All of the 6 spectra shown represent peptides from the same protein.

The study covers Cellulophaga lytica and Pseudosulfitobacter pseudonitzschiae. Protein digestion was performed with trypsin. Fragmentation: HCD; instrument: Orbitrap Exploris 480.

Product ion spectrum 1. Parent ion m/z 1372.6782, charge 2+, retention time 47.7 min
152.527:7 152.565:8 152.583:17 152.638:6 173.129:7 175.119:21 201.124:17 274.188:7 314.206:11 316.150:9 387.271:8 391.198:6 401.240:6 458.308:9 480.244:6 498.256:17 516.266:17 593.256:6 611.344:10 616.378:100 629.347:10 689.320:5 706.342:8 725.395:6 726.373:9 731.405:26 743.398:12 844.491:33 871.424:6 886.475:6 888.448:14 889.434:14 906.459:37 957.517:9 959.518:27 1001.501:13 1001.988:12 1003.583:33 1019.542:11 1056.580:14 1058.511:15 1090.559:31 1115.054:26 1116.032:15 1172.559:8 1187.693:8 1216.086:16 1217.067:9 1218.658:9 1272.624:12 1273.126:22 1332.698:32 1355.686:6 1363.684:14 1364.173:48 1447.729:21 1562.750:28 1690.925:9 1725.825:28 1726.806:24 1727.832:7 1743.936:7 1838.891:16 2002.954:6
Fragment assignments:
| m/z | ion |
|---|---|
| 175.119 | y1 |
| 274.188 | y2 |
| 387.271 | y3 |
| 458.308 | y4 |
| 616.378 | y6 |
| 731.405 | y7 |
| 844.491 | y8 |
| 959.518 | y9 |
| 1090.559 | y10 |
| 1218.658 | y11 |
| 1332.698 | y12 |
| 1447.729 | y13 |
| 1562.750 | y14 |
| 1725.825 | y15 |
| 1838.891 | y16 |
| 1001.501 | y17++ |
| 1058.511 | y18++ |
| 1115.054 | y19++ |
| 1172.559 | y20++ |
| 1216.086 | y21++ |
| 1272.624 | y22++ |
| 201.124 | b2 |
| 314.206 | b3 |
| 401.240 | b4 |
| 516.266 | b5 |
| 629.347 | b6 |
| 743.398 | b7 |
| 906.459 | b8 |
| 1019.542 | b9 |
| 498.256 | b5-H2O |
| 611.344 | b6-H2O |
| 725.395 | b7-H2O |
| 726.373 | b7-NH3 |
| 888.448 | b8-H2O |
| 889.434 | b8-NH3 |
| 173.129 | a2 |
| 1363.684 | precursor-H2O++ |
| 1364.173 | precursor-NH3++ |
| 316.150 | int LSD |
| 391.198 | int LNY |
| 1273.126 | y22++ isotope |
Call: SLLSDLNYLYDDNKMDIDGTALVR
Probability: 99%
Also possible: none

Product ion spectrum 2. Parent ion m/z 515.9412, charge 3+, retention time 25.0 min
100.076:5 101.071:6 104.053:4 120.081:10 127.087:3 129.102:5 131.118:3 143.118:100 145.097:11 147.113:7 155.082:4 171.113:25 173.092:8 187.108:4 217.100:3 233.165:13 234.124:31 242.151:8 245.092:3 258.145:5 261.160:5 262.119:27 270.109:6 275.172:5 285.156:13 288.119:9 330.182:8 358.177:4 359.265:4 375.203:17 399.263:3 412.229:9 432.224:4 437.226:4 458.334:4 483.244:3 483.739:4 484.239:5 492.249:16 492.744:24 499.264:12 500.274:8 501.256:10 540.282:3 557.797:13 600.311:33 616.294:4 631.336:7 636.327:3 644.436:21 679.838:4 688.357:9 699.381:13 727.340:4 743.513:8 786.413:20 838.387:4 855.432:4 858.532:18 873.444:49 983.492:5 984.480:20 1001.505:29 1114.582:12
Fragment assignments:
| m/z | ion |
|---|---|
| 147.113 | y1 |
| 275.172 | y2 |
| 412.229 | y3 |
| 499.264 | y4 |
| 600.311 | y5 |
| 699.381 | y6 |
| 786.413 | y7 |
| 873.444 | y8 |
| 437.226 | y8++ |
| 1001.505 | y9 |
| 501.256 | y9++ |
| 1114.582 | y10 |
| 557.797 | y10++ |
| 631.336 | y11++ |
| 688.357 | y12++ |
| 171.113 | b2 |
| 285.156 | b3 |
| 432.224 | b4 |
| 636.327 | b12++ |
| 129.102 | y1-H2O |
| 258.145 | y2-NH3 |
| 855.432 | y8-H2O |
| 983.492 | y9-H2O |
| 984.480 | y9-NH3 |
| 492.249 | y9-H2O++ |
| 492.744 | y9-NH3++ |
| 679.838 | y12-NH3++ |
| 143.118 | a2 |
| 187.108 | int SV |
| 233.165 | int FI-CO |
| 234.124 | int NF-CO |
| 242.151 | int IQ |
| 261.160 | int FI |
| 262.119 | int NF |
| 375.203 | int LNF |
| 101.071 | imm(Q) |
| 120.081 | imm(F) |
Call: GLNFIQSSVTSHQK
Probability: 99%
Also possible: none
Further peaks fit a co-eluting peptide: ATDVSVVLVK (2+), giving b2 173.092, b3 288.119, y3 359.265, y4 458.334, y6 644.436, y8 858.532

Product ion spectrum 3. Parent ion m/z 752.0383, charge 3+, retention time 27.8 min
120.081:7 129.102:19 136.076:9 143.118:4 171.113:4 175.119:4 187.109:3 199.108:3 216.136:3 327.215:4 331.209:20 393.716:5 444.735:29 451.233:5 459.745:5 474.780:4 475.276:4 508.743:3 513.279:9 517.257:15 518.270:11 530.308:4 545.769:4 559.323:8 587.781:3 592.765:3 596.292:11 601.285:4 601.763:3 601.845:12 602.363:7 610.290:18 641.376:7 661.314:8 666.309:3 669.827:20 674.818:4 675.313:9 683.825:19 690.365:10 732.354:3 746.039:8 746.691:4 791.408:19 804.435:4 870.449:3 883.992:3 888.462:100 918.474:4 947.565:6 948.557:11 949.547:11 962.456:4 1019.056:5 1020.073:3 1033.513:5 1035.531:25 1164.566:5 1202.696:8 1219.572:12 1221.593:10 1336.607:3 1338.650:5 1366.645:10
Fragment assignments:
| m/z | ion |
|---|---|
| 175.119 | y1 |
| 331.209 | y3 |
| 559.323 | y5 |
| 690.365 | y6 |
| 791.408 | y7 |
| 888.462 | y8 |
| 444.735 | y8++ |
| 1035.531 | y9 |
| 518.270 | y9++ |
| 1164.566 | y10 |
| 1221.593 | y11 |
| 171.113 | b2 |
| 327.215 | b3 |
| 513.279 | b5 |
| 641.376 | b6 |
| 804.435 | b7 |
| 918.474 | b8 |
| 459.745 | b8++ |
| 1033.513 | b9 |
| 517.257 | b9++ |
| 545.769 | b10++ |
| 1219.572 | b11 |
| 610.290 | b11++ |
| 1366.645 | b12 |
| 683.825 | b12++ |
| 732.354 | b13++ |
| 962.456 | b17++ |
| 870.449 | y8-H2O |
| 393.716 | b7-H2O++ |
| 451.233 | b8-NH3++ |
| 508.743 | b9-NH3++ |
| 601.285 | b11-H2O++ |
| 674.818 | b12-H2O++ |
| 675.313 | b12-NH3++ |
| 143.118 | a2 |
| 1338.650 | a12 |
| 746.039 | precursor-H2O+++ |
| 199.108 | int PT |
| 120.081 | imm(F) |
| 136.076 | imm(Y) |
Call: AVRGEKYNDGEFPTMLDGVR
Probability: 99%
Also possible: none

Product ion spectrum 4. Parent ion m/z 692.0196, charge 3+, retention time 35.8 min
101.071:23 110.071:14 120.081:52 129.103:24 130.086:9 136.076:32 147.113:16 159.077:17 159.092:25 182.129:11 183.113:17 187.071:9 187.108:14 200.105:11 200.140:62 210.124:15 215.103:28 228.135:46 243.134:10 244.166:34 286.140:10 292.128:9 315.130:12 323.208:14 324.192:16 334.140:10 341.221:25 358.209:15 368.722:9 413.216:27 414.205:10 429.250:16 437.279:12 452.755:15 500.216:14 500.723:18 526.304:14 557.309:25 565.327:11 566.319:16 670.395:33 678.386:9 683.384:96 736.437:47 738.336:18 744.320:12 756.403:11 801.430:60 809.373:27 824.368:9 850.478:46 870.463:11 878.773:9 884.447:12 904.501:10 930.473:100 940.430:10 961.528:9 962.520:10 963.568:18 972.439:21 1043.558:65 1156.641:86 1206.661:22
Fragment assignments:
| m/z | ion |
|---|---|
| 147.113 | y1 |
| 413.216 | y3 |
| 526.304 | y4 |
| 736.437 | y6 |
| 368.722 | y6++ |
| 850.478 | y7 |
| 963.568 | y8 |
| 1206.661 | y10 |
| 930.473 | y15++ |
| 215.103 | b2 |
| 286.140 | b3 |
| 129.103 | y1-H2O |
| 130.086 | y1-NH3 |
| 566.319 | y9-H2O++ |
| 187.108 | a2 |
| 315.130 | int DAQ |
| 101.071 | imm(Q) |
| 110.071 | imm(H) |
| 136.076 | imm(Y) |
| 159.092 | imm(W) |
Call: VDAQYYQGWINPIIHEK
Probability: 99%
Also possible: none
Further peaks fit a co-eluting peptide: QVLLEMLQANPK (2+), giving b2 228.135, y2 244.166, b3 341.221, y3 358.209, y4 429.250, y5 557.309, y7 801.430, y9 1043.558, y10 1156.641

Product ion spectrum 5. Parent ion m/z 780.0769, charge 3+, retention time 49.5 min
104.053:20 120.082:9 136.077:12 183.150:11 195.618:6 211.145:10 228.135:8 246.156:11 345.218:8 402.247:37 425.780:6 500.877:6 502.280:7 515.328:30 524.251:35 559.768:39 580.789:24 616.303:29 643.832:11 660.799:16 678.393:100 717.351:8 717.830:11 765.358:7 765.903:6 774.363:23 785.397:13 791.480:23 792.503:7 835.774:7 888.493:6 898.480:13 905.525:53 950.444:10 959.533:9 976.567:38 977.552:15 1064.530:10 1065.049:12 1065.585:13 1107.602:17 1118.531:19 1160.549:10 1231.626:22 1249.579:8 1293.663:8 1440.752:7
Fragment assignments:
| m/z | ion |
|---|---|
| 246.156 | y2 |
| 402.247 | y4 |
| 515.328 | y5 |
| 678.393 | y6 |
| 791.480 | y7 |
| 905.525 | y8 |
| 976.567 | y9 |
| 1107.602 | y10 |
| 1293.663 | y12 |
| 1440.752 | y13 |
| 1064.530 | y20++ |
| 211.145 | b2 |
| 502.280 | b5 |
| 785.397 | b8 |
| 898.480 | b9 |
| 580.789 | b11++ |
| 1231.626 | b12 |
| 616.303 | b12++ |
| 717.351 | b14++ |
| 774.363 | b15++ |
| 888.493 | y8-NH3 |
| 959.533 | y9-NH3 |
| 765.358 | b15-H2O++ |
| 183.150 | a2 |
| 228.135 | int NI |
| 104.053 | imm(M) |
| 120.082 | imm(F) |
| 136.077 | imm(Y) |
Call: LPPGHPEGIFDAMANIYLGVAR
Probability: 99%
Also possible: none

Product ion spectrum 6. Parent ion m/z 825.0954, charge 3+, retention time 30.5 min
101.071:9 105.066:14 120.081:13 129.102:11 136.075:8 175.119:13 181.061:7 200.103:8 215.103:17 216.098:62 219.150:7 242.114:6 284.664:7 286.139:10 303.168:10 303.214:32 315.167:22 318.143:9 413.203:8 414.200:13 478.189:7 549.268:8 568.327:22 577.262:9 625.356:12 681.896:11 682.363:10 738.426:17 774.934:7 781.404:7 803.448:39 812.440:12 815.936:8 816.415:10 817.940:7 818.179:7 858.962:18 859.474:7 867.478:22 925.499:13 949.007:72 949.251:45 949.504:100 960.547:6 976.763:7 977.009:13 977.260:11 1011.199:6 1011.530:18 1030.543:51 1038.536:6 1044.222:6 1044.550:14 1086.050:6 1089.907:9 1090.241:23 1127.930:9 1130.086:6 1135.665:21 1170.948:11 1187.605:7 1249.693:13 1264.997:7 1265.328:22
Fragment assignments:
| m/z | ion |
|---|---|
| 175.119 | y1 |
| 303.214 | y2 |
| 812.440 | y6 |
| 1135.665 | y9 |
| 568.327 | y9++ |
| 1249.693 | y10 |
| 625.356 | y10++ |
| 681.896 | y11++ |
| 774.934 | y12++ |
| 803.448 | y13++ |
| 867.478 | y14++ |
| 949.007 | y15++ |
| 1030.543 | y16++ |
| 1130.086 | y18++ |
| 1187.605 | y19++ |
| 215.103 | b2 |
| 286.139 | b3 |
| 414.200 | b4 |
| 577.262 | b5 |
| 858.962 | y14-NH3++ |
| 549.268 | a5 |
| 200.103 | int AQ |
| 101.071 | imm(Q) |
| 136.075 | imm(Y) |
| 949.504 | y15++ isotope |
Call: VDAQYYQGWINPIIHEKDKR
Probability: 99%
Also possible: none

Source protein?
Oxidoreductase domain protein (Celly_1665, F0RAT3, Cellulophaga lytica).

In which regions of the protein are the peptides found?
VDAQYYQGWINPIIHEK (163-179), VDAQYYQGWINPIIHEKDKR (163-182), SLLSDLNYLYDDNKMDIDGTALVR (220-243), LPPGHPEGIFDAMANIYLGVAR (315-336), AVRGEKYNDGEFPTMLDGVR (337-356), GLNFIQSSVTSHQK (357-370).

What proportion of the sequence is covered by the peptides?
26% (100 of 378 residues).